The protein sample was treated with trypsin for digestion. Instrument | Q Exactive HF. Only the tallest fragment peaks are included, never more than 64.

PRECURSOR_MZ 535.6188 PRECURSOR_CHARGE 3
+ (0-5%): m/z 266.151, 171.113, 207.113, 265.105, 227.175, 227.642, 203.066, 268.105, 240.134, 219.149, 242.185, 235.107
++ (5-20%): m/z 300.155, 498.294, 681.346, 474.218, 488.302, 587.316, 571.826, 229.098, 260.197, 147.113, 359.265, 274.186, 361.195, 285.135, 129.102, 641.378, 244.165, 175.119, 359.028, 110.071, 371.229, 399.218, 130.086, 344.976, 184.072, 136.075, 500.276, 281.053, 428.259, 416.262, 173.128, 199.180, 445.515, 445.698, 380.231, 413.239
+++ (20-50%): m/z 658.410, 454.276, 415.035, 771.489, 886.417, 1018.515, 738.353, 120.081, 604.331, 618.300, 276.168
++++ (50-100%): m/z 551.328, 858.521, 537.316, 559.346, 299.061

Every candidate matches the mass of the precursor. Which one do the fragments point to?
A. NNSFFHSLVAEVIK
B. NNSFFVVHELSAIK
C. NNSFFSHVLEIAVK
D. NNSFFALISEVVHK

Select A (NNSFFHSLVAEVIK).

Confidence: 0.98
Ions assigned:
110.071 immonium H
120.081 immonium F
129.102 y1-18
130.086 y1-17
147.113 y1
242.185 y2-18
260.197 y2
300.155 int. VAE
359.265 y3
371.229 int. SLVA
399.218 int. VAEV
413.239 int. LVAE
474.218 b8^2+
488.302 y4
498.294 y9^2+
559.346 y5
571.826 y10^2+
641.378 y6-17
658.410 y6
771.489 y7
858.521 y8